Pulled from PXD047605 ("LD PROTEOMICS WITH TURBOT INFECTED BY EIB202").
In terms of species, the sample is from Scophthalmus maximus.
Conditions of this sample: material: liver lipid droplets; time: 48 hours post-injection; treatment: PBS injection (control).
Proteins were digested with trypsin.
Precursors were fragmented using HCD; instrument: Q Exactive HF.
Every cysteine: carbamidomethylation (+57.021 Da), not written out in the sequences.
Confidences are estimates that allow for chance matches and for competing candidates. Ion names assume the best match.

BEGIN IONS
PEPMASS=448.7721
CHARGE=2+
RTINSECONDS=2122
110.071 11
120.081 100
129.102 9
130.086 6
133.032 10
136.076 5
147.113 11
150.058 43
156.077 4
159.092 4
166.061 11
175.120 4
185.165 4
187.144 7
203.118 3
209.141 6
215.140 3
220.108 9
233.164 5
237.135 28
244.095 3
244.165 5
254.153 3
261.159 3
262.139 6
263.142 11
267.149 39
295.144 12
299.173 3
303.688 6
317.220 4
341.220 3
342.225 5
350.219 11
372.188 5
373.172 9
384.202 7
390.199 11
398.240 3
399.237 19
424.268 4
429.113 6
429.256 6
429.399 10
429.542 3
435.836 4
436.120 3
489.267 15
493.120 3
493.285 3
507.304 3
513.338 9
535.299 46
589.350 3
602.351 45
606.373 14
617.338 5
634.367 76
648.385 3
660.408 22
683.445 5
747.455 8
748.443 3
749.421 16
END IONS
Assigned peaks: y1 at 147.113; y3 at 317.220; y5 at 513.338; y6 at 660.408; y7²⁺ at 399.237; b2 at 237.135; b3 at 384.202; y1-H2O at 129.102; y1-NH3 at 130.086; a2 at 209.141; H immonium at 110.071; F immonium at 120.081
Matches: {"VHFPVGLK": 0.95}
Precursor error: +1.9 ppm
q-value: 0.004
Peptide ends: one end was not made by the enzyme
Residues the ladder does not order: P4-V5, G6-L7